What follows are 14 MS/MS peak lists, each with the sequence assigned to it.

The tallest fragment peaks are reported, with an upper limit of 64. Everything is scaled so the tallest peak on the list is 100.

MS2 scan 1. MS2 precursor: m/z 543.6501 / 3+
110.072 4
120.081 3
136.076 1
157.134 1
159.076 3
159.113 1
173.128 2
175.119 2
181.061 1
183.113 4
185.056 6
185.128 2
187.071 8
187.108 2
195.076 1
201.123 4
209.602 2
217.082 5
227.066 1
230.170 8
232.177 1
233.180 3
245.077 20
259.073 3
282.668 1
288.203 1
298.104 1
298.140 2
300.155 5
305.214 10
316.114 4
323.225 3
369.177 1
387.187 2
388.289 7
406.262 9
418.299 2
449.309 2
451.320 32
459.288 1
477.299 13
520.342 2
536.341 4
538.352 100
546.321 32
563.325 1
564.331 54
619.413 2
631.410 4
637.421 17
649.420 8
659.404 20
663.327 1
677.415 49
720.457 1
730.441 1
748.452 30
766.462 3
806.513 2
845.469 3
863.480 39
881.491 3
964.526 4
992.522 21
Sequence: [+304.2071]-TASLADEVSK[+304.2071] [very strong, 99%]
Chemical formula: C58[13C]14H123N13[15N]4O24; Monoisotopic mass: 1627.9278 Da; Share of listed intensity explained: 90%; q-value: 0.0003; From protein: C-1-tetrahydrofolate synthase, cytoplasmic (LOC103050569, A0A9F2R0I5); Order taken from the database: none
Fragment assignments:
LA-CO internal: 157.134
AS internal: 159.076
VS-CO internal: 159.113
SL-CO internal: 173.128
SL-H2O internal: 183.113
LA internal: 185.128
AD internal: 187.071
VS internal: 187.108
SL internal: 201.123
DE-CO internal: 217.082
DE-H2O internal: 227.066
DE internal: 245.077
ADE-H2O internal: 298.104
LAD internal: 300.155
tag ion: 305.214
ADE internal: 316.114
SLAD internal: 387.187
b(1)+: 406.262
a(2)+: 449.309
y(1)+: 451.320
b(2)-H2O+: 459.288
b(2)+: 477.299
y(2)-H2O+: 520.342
a(3)+: 536.341
y(2)+: 538.352
b(3)-H2O+: 546.321
b(3)+: 564.331
y(3)-H2O+: 619.413
y(3)+: 637.421
a(4)+: 649.420
b(4)-H2O+: 659.404
b(4)+: 677.415
a(5)+: 720.457
b(5)-H2O+: 730.441
b(5)+: 748.452
y(4)+: 766.462
b(6)-H2O+: 845.469
b(6)+: 863.480
y(5)+: 881.491
a(7)+: 964.526
b(7)+: 992.522

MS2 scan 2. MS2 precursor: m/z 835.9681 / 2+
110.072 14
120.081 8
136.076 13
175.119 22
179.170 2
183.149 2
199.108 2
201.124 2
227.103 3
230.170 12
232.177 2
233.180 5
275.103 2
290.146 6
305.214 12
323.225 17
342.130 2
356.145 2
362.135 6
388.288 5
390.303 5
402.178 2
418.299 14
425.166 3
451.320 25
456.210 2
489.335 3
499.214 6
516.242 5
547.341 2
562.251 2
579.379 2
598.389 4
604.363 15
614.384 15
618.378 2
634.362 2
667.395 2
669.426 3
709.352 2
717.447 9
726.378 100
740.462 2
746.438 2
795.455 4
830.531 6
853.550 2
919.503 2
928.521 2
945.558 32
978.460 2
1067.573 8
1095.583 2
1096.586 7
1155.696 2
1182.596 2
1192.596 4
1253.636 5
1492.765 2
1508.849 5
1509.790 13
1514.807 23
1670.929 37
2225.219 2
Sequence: [+304.2071]-LADLIDPLPEDR [very strong, 99%]
Chemical formula: C68[13C]7H124N16[15N]2O24; Monoisotopic mass: 1669.9211 Da; Share of listed intensity explained: 57%; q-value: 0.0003; From protein: Ras-interacting protein 1 (RASIP1, A0A9F5IQJ7); Order taken from the database: P7-L8, P9-E10
Fragment assignments:
y(1)+: 175.119
PE-CO internal: 199.108
PE internal: 227.103
y(2)+: 290.146
tag ion: 305.214
PED internal: 342.130
a(1)+: 390.303
b(1)+: 418.299
b(2)+: 489.335
y(4)-NH3+: 499.214
y(4)+: 516.242
b(3)+: 604.363
y(6)-NH3+: 709.352
b(4)+: 717.447
y(6)+: 726.378
b(5)+: 830.531
b(6)+: 945.558
y(9)+: 1067.573
b(8)+: 1155.696
y(10)+: 1182.596
y(11)+: 1253.636
prec+: 1670.929

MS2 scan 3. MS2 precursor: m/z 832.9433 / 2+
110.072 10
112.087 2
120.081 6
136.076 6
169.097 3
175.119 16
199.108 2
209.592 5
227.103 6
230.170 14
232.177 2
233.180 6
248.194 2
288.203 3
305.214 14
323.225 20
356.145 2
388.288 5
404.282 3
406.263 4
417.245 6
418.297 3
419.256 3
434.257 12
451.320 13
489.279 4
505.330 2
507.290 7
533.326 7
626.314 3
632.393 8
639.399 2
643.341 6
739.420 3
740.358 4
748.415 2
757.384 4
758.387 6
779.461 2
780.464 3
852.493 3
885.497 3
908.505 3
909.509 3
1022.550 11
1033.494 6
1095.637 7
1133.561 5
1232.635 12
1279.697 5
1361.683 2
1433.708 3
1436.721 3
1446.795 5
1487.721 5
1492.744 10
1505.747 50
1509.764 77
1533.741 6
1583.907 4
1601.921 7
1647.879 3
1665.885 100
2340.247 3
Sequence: [+304.2071]-EVVFENPELER [very strong, 99%]
Chemical formula: C68[13C]7H118N16[15N]2O24; Monoisotopic mass: 1663.8742 Da; Share of listed intensity explained: 21%; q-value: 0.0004; From protein: E3 ubiquitin-protein ligase listerin (LOC103065846, A0A9F2WHA2); Order taken from the database: P7-E8, L9-E10
Fragment assignments:
immonium R-NH3: 112.087
immonium F: 120.081
y(1)+: 175.119
tag ion: 305.214
a(1)+: 406.263
y(3)+: 417.245
b(1)+: 434.257
a(2)+: 505.330
b(2)+: 533.326
y(5)-NH3+: 626.314
b(3)+: 632.393
y(5)+: 643.341
y(6)-NH3+: 740.358
y(6)+: 757.384
b(4)+: 779.461
b(5)+: 908.505
b(5)+ isotope: 909.509
b(6)+: 1022.550
y(8)+: 1033.494

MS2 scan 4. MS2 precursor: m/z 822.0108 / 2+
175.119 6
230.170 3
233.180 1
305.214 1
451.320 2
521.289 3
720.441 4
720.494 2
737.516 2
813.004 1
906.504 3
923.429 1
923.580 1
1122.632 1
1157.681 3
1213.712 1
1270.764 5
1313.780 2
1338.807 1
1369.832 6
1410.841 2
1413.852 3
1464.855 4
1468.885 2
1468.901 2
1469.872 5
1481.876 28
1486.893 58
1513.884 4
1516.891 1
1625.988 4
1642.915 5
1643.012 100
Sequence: [+304.2071]-K[+304.2071]GESFLVVR [strong, 90%]
Chemical formula: C63[13C]14H129N15[15N]4O19; Monoisotopic mass: 1642.0063 Da; Share of listed intensity explained: 50%; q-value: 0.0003; From protein: Titin (TTN, A0A9F5I8Y1); Order taken from the database: G2-E3, S4-F5
Fragment assignments:
y(1)+: 175.119
tag ion: 305.214
y(6)+: 720.441
b(1)+: 737.516
prec-H2O++: 813.004
y(8)+: 906.504
b(3)+: 923.580
b(5)+: 1157.681
b(6)+: 1270.764
b(7)+: 1369.832
b(8)+: 1468.901
prec+: 1643.012

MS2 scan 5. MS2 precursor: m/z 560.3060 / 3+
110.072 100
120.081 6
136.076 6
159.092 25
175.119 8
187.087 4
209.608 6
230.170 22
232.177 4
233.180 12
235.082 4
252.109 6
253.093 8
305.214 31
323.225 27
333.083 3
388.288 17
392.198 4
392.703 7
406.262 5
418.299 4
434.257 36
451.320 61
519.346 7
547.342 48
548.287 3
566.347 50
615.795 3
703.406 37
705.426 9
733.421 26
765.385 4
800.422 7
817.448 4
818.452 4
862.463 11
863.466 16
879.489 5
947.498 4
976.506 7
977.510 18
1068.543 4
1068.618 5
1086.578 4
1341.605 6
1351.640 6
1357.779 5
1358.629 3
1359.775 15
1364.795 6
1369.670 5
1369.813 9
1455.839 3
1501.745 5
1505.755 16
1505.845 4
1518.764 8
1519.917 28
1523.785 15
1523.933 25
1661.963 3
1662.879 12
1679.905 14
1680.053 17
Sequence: [+304.2071]-ELWENHDK[+304.2071] [very strong, 99%]
Chemical formula: C63[13C]14H117N15[15N]4O22; Monoisotopic mass: 1677.8972 Da; Share of listed intensity explained: 54%; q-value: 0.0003; From protein: Fatty-acid amide hydrolase 1 (LOC103049652, A0A9F5IN50); Order taken from the database: none
Fragment assignments:
immonium H: 110.072
immonium W: 159.092
NH internal: 252.109
HD internal: 253.093
tag ion: 305.214
a(1)+: 406.262
b(1)+: 434.257
y(1)+: 451.320
a(2)+: 519.346
b(2)+: 547.342
y(2)+: 566.347
y(3)+: 703.406
a(3)+: 705.426
b(3)+: 733.421
y(4)-NH3+: 800.422
y(4)+: 817.448
y(4)+ isotope: 818.452
b(4)+: 862.463
b(5)+: 976.506

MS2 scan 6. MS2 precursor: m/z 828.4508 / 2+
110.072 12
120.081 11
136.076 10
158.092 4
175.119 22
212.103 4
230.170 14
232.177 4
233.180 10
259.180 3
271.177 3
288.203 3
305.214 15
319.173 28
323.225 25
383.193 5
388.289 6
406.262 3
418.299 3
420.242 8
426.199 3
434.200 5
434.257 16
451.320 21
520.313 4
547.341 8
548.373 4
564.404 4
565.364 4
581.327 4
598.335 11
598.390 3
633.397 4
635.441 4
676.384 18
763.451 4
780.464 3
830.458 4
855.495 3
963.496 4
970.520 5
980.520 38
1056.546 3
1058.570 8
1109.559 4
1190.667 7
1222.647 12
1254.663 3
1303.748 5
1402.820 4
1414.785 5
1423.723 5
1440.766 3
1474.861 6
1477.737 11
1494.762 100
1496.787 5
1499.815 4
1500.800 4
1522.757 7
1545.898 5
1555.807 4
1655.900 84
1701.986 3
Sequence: [+304.2071]-ELEPGVEYFIR [very strong, 99%]
Chemical formula: C71[13C]7H119N15[15N]2O22; Monoisotopic mass: 1654.8891 Da; Share of listed intensity explained: 43%; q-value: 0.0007; From protein: Tenascin (TNC, A0A9F5MYA5); Order taken from the database: P4-G5, V6-E7, Y8-F9
Fragment assignments:
immonium F: 120.081
immonium Y: 136.076
y(1)-NH3+: 158.092
y(1)+: 175.119
y(2)-NH3+: 271.177
y(2)+: 288.203
tag ion: 305.214
EPGV internal: 383.193
a(1)+: 406.262
b(1)+: 434.257
b(2)+: 547.341
y(4)+: 598.335
b(3)+: 676.384
b(5)+: 830.458
y(8)-NH3+: 963.496
y(8)+: 980.520
b(7)+: 1058.570
y(9)+: 1109.559
y(10)+: 1222.647
prec+: 1655.900

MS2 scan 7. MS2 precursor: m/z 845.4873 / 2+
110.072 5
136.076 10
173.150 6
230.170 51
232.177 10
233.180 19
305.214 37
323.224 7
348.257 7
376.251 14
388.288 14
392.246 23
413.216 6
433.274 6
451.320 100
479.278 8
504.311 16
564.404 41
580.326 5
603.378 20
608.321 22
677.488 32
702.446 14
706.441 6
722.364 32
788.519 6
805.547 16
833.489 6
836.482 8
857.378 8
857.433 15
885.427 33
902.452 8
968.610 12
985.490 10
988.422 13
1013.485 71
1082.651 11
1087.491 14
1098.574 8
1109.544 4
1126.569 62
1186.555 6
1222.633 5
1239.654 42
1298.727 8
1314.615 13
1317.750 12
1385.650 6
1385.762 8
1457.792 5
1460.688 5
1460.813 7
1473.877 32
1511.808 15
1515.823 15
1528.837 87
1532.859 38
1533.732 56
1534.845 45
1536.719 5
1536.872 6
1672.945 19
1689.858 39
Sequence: [+304.2071]-SSENYQLIK[+304.2071] [very strong, 99%]
Chemical formula: C63[13C]14H126N14[15N]4O23; Monoisotopic mass: 1688.9594 Da; Share of listed intensity explained: 48%; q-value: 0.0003; From protein: Inositol 1,4,5-trisphosphate receptor (ITPR3, A0A9F2R233); Order taken from the database: none
Fragment assignments:
immonium Y: 136.076
tag ion: 305.214
b(1)+: 392.246
y(1)+: 451.320
b(2)+: 479.278
y(2)+: 564.404
a(3)+: 580.326
b(3)+: 608.321
y(3)+: 677.488
b(4)+: 722.364
y(4)-NH3+: 788.519
y(4)+: 805.547
prec-H2O++: 836.482
a(5)+: 857.433
b(5)+: 885.427
y(5)+: 968.610
a(6)+: 985.490
b(6)+: 1013.485
y(6)+: 1082.651
a(7)+: 1098.574
b(7)-NH3+: 1109.544
b(7)+: 1126.569
b(8)-NH3+: 1222.633
b(8)+: 1239.654
y(8)+: 1298.727

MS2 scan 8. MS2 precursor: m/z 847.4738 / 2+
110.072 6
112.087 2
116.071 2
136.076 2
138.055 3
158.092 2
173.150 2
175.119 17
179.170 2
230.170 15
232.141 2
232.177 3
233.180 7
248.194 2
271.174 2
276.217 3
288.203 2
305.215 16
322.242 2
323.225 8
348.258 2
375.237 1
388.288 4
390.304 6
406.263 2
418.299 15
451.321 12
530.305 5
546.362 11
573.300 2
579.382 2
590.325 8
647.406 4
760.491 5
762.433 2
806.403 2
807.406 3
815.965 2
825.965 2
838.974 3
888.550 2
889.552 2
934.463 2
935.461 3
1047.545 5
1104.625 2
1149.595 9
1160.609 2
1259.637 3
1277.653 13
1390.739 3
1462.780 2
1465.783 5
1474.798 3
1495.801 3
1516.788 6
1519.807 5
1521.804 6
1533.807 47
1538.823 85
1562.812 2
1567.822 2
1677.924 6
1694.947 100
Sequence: [+304.2071]-LQTLQSENTSLR [very strong, 99%]
Chemical formula: C65[13C]7H125N19[15N]2O25; Monoisotopic mass: 1692.9331 Da; Share of listed intensity explained: 21%; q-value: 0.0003; From protein: ARF GTPase-activating protein GIT2 (GIT2, A0A9F2REV5); Order taken from the database: S6-E7, N8-T9
Fragment assignments:
immonium R-NH3: 112.087
y(1)-NH3+: 158.092
y(1)+: 175.119
y(2)-NH3+: 271.174
y(2)+: 288.203
tag ion: 305.215
y(3)+: 375.237
a(1)+: 390.304
b(1)+: 418.299
b(2)+: 546.362
y(5)-NH3+: 573.300
y(5)+: 590.325
b(3)+: 647.406
b(4)+: 760.491
y(7)+: 806.403
b(5)+: 888.550
y(8)+: 934.463
y(9)+: 1047.545
b(7)+: 1104.625

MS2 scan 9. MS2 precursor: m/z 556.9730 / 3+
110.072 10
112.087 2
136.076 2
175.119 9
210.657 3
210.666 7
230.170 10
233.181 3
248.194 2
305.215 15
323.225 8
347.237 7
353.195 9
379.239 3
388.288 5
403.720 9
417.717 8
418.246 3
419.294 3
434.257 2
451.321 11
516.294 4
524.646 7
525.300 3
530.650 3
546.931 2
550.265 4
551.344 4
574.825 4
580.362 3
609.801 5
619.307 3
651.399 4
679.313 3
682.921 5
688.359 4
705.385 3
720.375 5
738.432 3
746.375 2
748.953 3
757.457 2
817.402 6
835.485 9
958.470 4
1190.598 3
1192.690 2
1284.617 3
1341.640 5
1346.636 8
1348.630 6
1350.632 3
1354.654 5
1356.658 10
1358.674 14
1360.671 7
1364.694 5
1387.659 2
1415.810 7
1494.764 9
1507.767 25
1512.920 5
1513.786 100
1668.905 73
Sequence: [+304.2071]-ERDEPSAEK[+304.2071] [strong, 90%]
Chemical formula: C58[13C]14H119N15[15N]4O25; Monoisotopic mass: 1667.8976 Da; Share of listed intensity explained: 31%; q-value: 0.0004; From protein: Ubiquitin carboxyl-terminal hydrolase 48 (USP48, A0A9F3QU65); Order taken from the database: R2-D3
Fragment assignments:
immonium R-NH3: 112.087
tag ion: 305.215
b(3)++: 353.195
b(4)++: 417.717
y(5)++: 418.246
b(1)+: 434.257
y(1)+: 451.321
y(2)+: 580.362
b(8)++: 609.801
y(3)+: 651.399
b(3)-NH3+: 688.359
b(3)+: 705.385
y(4)+: 738.432
b(4)-NH3+: 817.402
y(5)+: 835.485
prec+: 1668.905

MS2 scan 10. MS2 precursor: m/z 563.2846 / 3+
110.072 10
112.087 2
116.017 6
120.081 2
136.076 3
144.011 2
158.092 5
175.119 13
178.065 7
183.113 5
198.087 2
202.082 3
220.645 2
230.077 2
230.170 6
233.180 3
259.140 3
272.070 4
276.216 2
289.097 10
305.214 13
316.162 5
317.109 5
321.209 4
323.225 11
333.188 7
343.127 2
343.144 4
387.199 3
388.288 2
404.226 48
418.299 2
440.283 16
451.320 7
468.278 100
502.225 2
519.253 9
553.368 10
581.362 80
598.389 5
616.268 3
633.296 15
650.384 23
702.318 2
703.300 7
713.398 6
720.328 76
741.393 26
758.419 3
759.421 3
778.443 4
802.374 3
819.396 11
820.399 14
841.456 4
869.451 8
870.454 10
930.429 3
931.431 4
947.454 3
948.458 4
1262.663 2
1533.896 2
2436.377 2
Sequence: [+304.2071]-YIC[+57.0215]QVSNDAGTR [very strong, 99%]
Chemical formula: C64[13C]7H115N19[15N]2O24S; Monoisotopic mass: 1686.8320 Da; Share of listed intensity explained: 76%; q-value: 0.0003; From protein: Titin (TTN, A0A9F5I8Y1); Order taken from the database: G10-T11
Fragment assignments:
immonium R-NH3: 112.087
immonium Y: 136.076
y(1)-NH3+: 158.092
y(1)+: 175.119
SN internal: 202.082
ND internal: 230.077
y(2)-NH3+: 259.140
C[+57.0215]Q internal: 289.097
tag ion: 305.214
y(3)-NH3+: 316.162
SND internal: 317.109
y(3)+: 333.188
y(4)-NH3+: 387.199
y(4)+: 404.226
a(1)+: 440.283
b(1)+: 468.278
y(5)-NH3+: 502.225
y(5)+: 519.253
a(2)+: 553.368
b(2)+: 581.362
y(6)-NH3+: 616.268
y(6)+: 633.296
y(7)-H2O+: 702.318
y(7)-NH3+: 703.300
a(3)+: 713.398
y(7)+: 720.328
b(3)+: 741.393
y(8)-NH3+: 802.374
y(8)+: 819.396
a(4)+: 841.456
b(4)+: 869.451
y(9)-NH3+: 930.429
y(9)+: 947.454

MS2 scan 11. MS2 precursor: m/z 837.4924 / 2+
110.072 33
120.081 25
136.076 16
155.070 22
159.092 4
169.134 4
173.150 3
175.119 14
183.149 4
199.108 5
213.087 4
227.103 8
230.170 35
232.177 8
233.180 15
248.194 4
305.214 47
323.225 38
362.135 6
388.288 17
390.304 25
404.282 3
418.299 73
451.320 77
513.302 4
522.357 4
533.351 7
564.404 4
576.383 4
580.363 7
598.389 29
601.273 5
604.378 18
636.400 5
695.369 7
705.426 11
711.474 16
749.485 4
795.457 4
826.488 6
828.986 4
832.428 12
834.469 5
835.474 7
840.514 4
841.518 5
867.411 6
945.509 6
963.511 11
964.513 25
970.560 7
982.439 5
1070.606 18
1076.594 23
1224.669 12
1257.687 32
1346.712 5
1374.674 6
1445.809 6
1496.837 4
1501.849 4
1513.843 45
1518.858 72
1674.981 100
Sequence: [+304.2071]-IWTEELFK[+304.2071] [very strong, 99%]
Chemical formula: C68[13C]14H126N12[15N]4O20; Monoisotopic mass: 1672.9685 Da; Share of listed intensity explained: 38%; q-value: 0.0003; From protein: Phosphoinositide phospholipase C (PLCB3, A0A9F5IKQ1); Order taken from the database: none
Fragment assignments:
immonium F: 120.081
immonium W: 159.092
tag ion: 305.214
a(1)+: 390.304
b(1)+: 418.299
y(1)+: 451.320
a(2)+: 576.383
y(2)+: 598.389
b(2)+: 604.378
b(3)+: 705.426
y(3)+: 711.474
prec-NH3++: 828.986
b(4)+: 834.469
y(4)+: 840.514
b(5)-H2O+: 945.509
b(5)+: 963.511
y(6)+: 1070.606
b(6)+: 1076.594

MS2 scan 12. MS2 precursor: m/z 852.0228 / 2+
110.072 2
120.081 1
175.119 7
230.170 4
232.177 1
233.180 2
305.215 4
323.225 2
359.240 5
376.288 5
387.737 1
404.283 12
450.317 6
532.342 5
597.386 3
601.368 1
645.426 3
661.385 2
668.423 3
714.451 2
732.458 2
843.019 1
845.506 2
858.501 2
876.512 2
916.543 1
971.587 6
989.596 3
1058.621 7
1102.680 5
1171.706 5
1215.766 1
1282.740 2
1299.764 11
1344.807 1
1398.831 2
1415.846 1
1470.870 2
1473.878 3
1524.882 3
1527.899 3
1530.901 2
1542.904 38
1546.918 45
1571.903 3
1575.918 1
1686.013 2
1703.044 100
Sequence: [+304.2071]-VQLSGSLILEALR [very strong, 99%]
Chemical formula: C70[13C]7H136N18[15N]2O22; Monoisotopic mass: 1702.0314 Da; Share of listed intensity explained: 59%; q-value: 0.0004; From protein: Unconventional myosin-XVIIIb (MYO18B, A0A9F3QTZ1); Order taken from the database: G5-S6
Fragment assignments:
y(1)+: 175.119
tag ion: 305.215
y(3)+: 359.240
a(1)+: 376.288
b(1)+: 404.283
b(2)+: 532.342
y(5)+: 601.368
b(3)+: 645.426
y(6)+: 714.451
b(4)+: 732.458
prec-H2O++: 843.019
b(6)-H2O+: 858.501
b(6)+: 876.512
y(9)+: 971.587
b(7)+: 989.596
y(10)+: 1058.621
b(8)+: 1102.680
y(11)+: 1171.706
b(9)+: 1215.766
y(12)-NH3+: 1282.740
y(12)+: 1299.764
b(10)+: 1344.807
b(11)+: 1415.846
prec+: 1703.044

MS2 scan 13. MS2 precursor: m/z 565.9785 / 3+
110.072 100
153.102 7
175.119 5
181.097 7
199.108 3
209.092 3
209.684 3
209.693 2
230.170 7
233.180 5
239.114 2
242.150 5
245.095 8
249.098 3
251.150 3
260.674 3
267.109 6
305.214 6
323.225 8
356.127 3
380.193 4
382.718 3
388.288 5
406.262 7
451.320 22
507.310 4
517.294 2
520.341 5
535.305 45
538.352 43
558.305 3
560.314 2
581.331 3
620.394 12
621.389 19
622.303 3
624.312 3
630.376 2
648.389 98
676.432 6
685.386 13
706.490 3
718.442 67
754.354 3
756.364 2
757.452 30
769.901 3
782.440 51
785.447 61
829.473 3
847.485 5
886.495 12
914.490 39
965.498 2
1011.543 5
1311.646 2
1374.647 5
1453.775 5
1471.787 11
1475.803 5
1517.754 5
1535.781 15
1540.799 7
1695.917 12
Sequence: [+304.2071]-TELHEPM[+15.9949]SK[+304.2071] [very strong, 99%]
Chemical formula: C61[13C]14H124N14[15N]4O23S; Monoisotopic mass: 1694.9159 Da; Share of listed intensity explained: 82%; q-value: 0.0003; From protein: Tetraspanin (LOC103059498, A0A9F2QWW7); Order taken from the database: none
Fragment assignments:
immonium H: 110.072
HE-CO internal: 239.114
PM[+15.9949] internal: 245.095
HE-H2O internal: 249.098
LH internal: 251.150
y(2)-H2O++: 260.674
HE internal: 267.109
tag ion: 305.214
ELH internal: 380.193
y(4)-H2O++: 382.718
b(1)+: 406.262
y(1)+: 451.320
a(2)+: 507.310
b(2)-H2O+: 517.294
y(2)-H2O+: 520.341
b(2)+: 535.305
y(2)+: 538.352
a(3)+: 620.394
y(3)-CH4SO+: 621.389
b(3)-H2O+: 630.376
b(3)+: 648.389
y(3)+: 685.386
y(4)-CH4SO+: 718.442
a(4)+: 757.452
y(4)+: 782.440
b(4)+: 785.447
y(5)-CH4SO+: 847.485
a(5)+: 886.495
b(5)+: 914.490
b(6)+: 1011.543
prec+: 1695.917

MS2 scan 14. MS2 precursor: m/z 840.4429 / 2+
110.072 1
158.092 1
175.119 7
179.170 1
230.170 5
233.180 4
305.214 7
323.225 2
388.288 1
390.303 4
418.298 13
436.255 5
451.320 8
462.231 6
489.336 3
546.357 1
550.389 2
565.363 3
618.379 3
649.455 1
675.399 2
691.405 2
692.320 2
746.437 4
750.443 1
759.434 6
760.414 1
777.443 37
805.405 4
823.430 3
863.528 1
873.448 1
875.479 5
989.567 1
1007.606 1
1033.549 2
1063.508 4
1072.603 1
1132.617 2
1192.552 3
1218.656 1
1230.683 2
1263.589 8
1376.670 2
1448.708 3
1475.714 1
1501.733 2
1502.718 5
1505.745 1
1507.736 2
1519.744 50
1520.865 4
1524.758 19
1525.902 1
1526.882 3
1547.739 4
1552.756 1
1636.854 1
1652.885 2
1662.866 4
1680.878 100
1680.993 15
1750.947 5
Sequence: [+304.2071]-LAEQELTEASER [strong, 90%]
Chemical formula: C64[13C]7H119N17[15N]2O27; Monoisotopic mass: 1678.8698 Da; Share of listed intensity explained: 15%; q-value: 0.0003; From protein: Myosin-6 (LOC103065347, A0A9F5JBQ6); Order taken from the database: T7-E8, A9-E11
Fragment assignments:
y(1)-NH3+: 158.092
y(1)+: 175.119
tag ion: 305.214
a(1)+: 390.303
b(1)+: 418.298
y(4)+: 462.231
b(2)+: 489.336
b(3)+: 618.379
y(6)+: 692.320
b(4)+: 746.437
y(7)+: 805.405
b(5)+: 875.479
b(8)+: 1218.656

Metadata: The sample was prepared from Python bivittatus. The study asks how post-prandial cardiac hypertrophy in Burmese pythons regresses during fasting after a meal. Python ventricular tissue from several feeding timepoints (2 pythons per timepoint, 2 preparations per ventricle) was profiled by TMT-based proteomics alongside transcriptomics, and FoxO1 function was tested in cultured cardiomyocytes treated with post-fed python plasma. enzyme=trypsin. Mass spectrometer used: Q Exactive HF-X. Fragments with a clear isotope pattern were recalculated as singly charged ions.